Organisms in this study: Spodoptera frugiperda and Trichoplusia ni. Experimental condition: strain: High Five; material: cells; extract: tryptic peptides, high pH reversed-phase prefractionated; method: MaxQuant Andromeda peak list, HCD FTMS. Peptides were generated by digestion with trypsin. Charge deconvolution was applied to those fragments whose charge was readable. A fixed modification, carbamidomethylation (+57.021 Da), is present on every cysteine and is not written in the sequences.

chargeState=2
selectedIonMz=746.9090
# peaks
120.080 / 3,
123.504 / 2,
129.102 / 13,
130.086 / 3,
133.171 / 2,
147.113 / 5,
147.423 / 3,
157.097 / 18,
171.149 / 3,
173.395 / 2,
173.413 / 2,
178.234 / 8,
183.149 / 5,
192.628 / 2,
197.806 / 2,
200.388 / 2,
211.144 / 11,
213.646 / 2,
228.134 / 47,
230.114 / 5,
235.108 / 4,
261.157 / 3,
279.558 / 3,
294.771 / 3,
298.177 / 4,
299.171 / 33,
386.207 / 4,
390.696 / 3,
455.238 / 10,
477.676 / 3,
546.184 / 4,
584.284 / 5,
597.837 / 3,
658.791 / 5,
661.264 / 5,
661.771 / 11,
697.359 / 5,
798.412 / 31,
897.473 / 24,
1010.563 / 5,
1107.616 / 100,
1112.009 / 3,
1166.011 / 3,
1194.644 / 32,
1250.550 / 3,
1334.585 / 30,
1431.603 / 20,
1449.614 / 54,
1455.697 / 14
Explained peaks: y1 (147.11); y2 (261.16); y4 (455.24); y5 (584.28); y6 (697.36); y7 (798.41); y8 (897.47); y9 (1010.56); y10 (1107.62); y11 (1194.64); y11++ (597.84); b1 (157.10); b2 (228.13); b3 (299.17); b4 (386.21); y1-NH3 (130.09); y7-H2O++ (390.70); a1 (129.10); int(PL-CO) (183.15); int(PL) (211.14); int(AAS) (230.11); int(SPL) (298.18)
Sequences that fit: {"[Carbamyl]-LAASPLVTLEGHNK": "90%"}
Mods: carbamylation on the N-terminus
Precursor error: -0.7 ppm
From protein: Protein transport protein Sec31A isoform X1 (LOC113497802, A0A7E5VYH3)
Protein's organism: Trichoplusia ni